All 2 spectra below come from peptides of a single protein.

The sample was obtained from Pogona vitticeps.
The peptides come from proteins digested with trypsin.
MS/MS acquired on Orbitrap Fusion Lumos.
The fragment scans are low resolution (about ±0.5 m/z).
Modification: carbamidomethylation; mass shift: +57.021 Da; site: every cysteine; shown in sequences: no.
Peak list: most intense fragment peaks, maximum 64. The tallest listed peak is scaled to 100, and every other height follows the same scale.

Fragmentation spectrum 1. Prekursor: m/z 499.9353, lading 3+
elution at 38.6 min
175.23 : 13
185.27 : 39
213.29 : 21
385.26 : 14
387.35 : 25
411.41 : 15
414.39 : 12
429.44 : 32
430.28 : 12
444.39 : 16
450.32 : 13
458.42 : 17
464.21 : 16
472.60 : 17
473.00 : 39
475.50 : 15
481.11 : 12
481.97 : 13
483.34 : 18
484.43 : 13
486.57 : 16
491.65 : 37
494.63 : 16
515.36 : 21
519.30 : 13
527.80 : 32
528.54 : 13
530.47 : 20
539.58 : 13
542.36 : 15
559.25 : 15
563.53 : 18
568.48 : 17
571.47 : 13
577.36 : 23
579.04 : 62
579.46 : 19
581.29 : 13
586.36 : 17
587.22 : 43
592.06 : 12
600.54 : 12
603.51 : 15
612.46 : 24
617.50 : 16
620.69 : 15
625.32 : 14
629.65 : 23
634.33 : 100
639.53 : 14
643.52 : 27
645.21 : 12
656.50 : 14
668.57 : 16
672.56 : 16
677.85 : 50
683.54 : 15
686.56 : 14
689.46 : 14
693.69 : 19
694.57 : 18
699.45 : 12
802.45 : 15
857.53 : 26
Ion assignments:
175.23: y1
689.46: y6
857.53: y8
473.00: y9^2
530.47: y10^2
579.04: y11^2
643.52: y12^2
213.29: b2
577.36: b11^2
542.36: y5-18
185.27: a2
429.44: y8^2 or y12^3
Sequence: LVEPDSPAEKSGLR
Reliability: very high, 99%

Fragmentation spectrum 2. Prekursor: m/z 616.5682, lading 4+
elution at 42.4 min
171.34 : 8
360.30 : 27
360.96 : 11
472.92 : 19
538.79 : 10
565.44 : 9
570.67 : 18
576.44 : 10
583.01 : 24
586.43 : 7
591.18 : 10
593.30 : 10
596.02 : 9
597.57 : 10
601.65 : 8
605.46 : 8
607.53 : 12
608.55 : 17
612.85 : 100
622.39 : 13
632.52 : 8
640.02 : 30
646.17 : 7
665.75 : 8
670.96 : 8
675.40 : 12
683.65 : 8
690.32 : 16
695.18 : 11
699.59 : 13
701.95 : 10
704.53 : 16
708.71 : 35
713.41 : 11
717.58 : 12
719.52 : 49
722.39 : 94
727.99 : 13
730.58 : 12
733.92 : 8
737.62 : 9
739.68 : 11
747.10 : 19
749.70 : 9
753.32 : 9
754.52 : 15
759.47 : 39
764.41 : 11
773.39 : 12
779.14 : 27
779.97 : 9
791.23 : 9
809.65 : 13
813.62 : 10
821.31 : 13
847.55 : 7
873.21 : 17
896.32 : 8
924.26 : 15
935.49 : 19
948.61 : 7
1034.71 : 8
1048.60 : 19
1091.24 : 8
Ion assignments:
565.44: y4
622.39: y5
719.52: y6
360.30: y6^2
847.55: y7
948.61: y8
640.02: y11^2
708.71: y12^2
472.92: y12^3
924.26: y16^2
1091.24: y19^2
935.49: b9
1048.60: b10
593.30: b11^2
873.21: b16^2
605.46: y5-17
699.59: y12-18^2
Sequence: KGPNGYGFNLHSDKTKPGQYVR
Reliability: very high, 99%

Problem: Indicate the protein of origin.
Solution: Na(+)/H(+) exchange regulatory cofactor NHE-RF (NHERF1, A0A6J0UPH4).

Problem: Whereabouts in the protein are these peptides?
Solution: LVEPDSPAEKSGLR (42-55), KGPNGYGFNLHSDKTKPGQYVR (181-202).

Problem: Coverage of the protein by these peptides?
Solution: 36 of 376 residues, which is 10%.